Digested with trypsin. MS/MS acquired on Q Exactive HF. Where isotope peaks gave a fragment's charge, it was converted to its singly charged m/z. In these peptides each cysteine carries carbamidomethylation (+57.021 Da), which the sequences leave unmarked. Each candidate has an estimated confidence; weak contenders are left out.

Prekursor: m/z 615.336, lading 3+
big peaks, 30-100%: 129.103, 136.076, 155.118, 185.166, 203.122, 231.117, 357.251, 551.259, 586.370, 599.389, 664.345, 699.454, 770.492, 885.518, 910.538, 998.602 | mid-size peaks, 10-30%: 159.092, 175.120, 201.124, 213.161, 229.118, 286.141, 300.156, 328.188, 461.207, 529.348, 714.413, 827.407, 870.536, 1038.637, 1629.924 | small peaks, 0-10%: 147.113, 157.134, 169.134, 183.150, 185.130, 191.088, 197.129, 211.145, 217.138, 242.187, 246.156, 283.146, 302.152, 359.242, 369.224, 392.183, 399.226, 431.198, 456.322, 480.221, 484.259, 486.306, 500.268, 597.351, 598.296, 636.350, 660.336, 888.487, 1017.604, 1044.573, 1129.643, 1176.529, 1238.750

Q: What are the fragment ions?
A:
- y1, 147.113
- y3, 357.251
- y4, 456.322
- y8, 870.536
- y9, 1017.604
- b5, 480.221
- b6, 551.259
- b7, 664.345
- b8, 827.407
- b11, 1176.529
- y1-H2O, 129.103
- y2-H2O, 242.187
- a7, 636.350
- imm Y, 136.076

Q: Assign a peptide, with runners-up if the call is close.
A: HGVDAAIYFSDIVVPLK - almost certain, 99%

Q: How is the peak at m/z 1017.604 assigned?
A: The peak at m/z 1017.604 is the ion y9, which here means the last 9 residues (FSDIVVPLK), charge 1+.

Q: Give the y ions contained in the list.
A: y1, y3, y4, y8 and y9.

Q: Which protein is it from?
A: Uroporphyrinogen decarboxylase (hemE, A0ABY3Z152), residues 77 to 93.

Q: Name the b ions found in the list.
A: b5, b6, b7, b8 and b11.